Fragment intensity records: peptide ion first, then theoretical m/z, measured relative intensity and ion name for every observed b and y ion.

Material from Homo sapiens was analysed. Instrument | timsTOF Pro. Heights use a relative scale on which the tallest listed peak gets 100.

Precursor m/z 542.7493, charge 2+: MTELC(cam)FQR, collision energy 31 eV
450.246 (100) [y3]
852.403 (80) [y6]
610.277 (62) [y4]
953.451 (45) [y7]
723.361 (36) [y5]

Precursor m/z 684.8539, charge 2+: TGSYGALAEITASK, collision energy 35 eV
234.145 (100) [y2]
406.230 (79) [y4]
832.477 (76) [y8]
719.393 (63) [y7]
648.356 (50) [y6]
519.314 (48) [y5]
537.230 (45) [b6]
903.515 (38) [y9]
1123.599 (35) [y11]
650.314 (35) [b7]
721.352 (28) [b8]
960.536 (28) [y10]

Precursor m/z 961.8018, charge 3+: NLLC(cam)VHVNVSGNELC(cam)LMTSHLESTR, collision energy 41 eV
836.445 (100) [b7]
465.736 (71) [y8++]
654.330 (63) [b12++]
724.355 (55) [y12++]
917.925 (55) [y16++]
977.471 (53) [b17++]
1024.480 (49) [y18++]
718.851 (49) [b13++]
775.393 (49) [b14++]
1074.015 (49) [y19++]
742.384 (48) [y6]
1328.636 (48) [y23++]
228.134 (47) [b2]
363.199 (47) [y3]
667.813 (44) [y11++]
737.376 (44) [b6]
1142.544 (39) [y20++]
930.464 (33) [y8]
1272.094 (32) [y22++]
605.325 (30) [y5]
1334.619 (28) [y11]
950.488 (26) [b8]
600.317 (10) [b5]
1061.504 (5) [y9]

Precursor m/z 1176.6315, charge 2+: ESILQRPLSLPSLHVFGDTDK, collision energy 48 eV
363.187 (100) [y3]
727.410 (93) [b6]
918.432 (93) [y8]
682.304 (56) [y6]
781.373 (48) [y7]
1215.600 (42) [y11]

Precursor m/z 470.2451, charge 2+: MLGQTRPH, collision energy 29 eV
695.358 (100) [y6]
638.337 (97) [y5]
808.442 (70) [y7]
510.278 (66) [y4]
430.212 (53) [b4]
409.231 (8) [y3]